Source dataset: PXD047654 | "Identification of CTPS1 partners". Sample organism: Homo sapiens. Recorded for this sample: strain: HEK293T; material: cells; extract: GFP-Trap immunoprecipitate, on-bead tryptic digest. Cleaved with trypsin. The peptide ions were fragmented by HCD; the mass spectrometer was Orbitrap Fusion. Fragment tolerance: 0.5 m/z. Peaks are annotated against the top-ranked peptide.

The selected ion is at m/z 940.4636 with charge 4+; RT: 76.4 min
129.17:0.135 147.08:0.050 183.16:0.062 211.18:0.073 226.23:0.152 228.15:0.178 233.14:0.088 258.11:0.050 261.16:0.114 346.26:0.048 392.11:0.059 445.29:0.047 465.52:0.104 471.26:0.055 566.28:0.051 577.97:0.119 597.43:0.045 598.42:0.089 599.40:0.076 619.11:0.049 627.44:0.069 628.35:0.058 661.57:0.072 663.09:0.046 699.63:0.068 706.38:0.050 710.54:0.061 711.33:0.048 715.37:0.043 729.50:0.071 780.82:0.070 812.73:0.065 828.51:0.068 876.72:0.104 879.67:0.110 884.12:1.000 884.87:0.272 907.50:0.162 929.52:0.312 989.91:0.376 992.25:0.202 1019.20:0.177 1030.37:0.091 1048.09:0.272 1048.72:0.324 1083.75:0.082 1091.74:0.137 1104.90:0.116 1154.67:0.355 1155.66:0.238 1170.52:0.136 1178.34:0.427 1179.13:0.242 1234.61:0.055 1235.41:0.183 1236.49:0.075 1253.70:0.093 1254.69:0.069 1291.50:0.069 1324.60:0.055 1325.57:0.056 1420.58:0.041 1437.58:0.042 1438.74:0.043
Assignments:
  147.08 y1+
  346.26 y3+
  445.29 y4+
  929.52 y8+
  465.52 y8++
  1154.67 y10+
  577.97 y10++
  627.44 y11++
  812.73 y14++
  876.72 y15++
  661.57 y17+++
  1048.09 y18++
  1104.90 y19++
  1170.52 y20++
  1234.61 y21++
  989.91 y25+++
  228.15 b2+
  706.38 b6+
  1420.58 b12+
  129.17 y1-H2O+
  258.11 y2-NH3+
  211.18 b2-NH3+
  471.26 b4-NH3+
  1178.34 b10+ or y30+++
  1253.70 y11+ or b21++
  1155.66 y10+ iso1
Proposed peptide: INPYMSSPC[Trioxidation]HIEMILTEKEQIVPKPEEEVAQK (moderate, 80%)
Precursor neutral mass: 3757.825 Da